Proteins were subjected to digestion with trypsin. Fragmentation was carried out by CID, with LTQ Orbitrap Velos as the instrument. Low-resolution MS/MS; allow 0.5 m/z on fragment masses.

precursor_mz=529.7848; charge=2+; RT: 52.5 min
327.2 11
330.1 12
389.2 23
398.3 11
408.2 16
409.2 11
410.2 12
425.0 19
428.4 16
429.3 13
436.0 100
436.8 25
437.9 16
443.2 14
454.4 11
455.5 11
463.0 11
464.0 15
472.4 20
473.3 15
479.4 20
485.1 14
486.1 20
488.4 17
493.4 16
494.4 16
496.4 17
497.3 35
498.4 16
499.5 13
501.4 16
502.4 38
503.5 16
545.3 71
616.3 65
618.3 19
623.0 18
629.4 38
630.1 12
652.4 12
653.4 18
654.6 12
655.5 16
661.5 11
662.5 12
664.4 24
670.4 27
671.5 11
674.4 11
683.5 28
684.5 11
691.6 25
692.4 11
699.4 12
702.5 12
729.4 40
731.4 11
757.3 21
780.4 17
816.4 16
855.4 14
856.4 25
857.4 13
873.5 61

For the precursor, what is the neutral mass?
In daltons, 1057.555, from (m/z − 1.00728) × 2.

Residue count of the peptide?
Length: 11 residues.

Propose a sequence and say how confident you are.
NAGSLAGVVDR
ID confidence: firm, 99%
Next best: none

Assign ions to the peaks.
330.1 -> b4, 389.2 -> y3, 443.2 -> b5, 488.4 -> y4, 545.3 -> y5, 616.3 -> y6, 670.4 -> b8, 671.5 -> b8 iso1, 729.4 -> y7, 816.4 -> y8, 855.4 -> y9-H2O, 856.4 -> y9-NH3 or a10, 873.5 -> y9

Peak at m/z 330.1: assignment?
The peak at m/z 330.1 is b4: the first 4 residues (NAGS), charge 1+.

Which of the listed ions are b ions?
b4, b5 and b8.

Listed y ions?
y3, y4, y5, y6, y7, y8 and y9.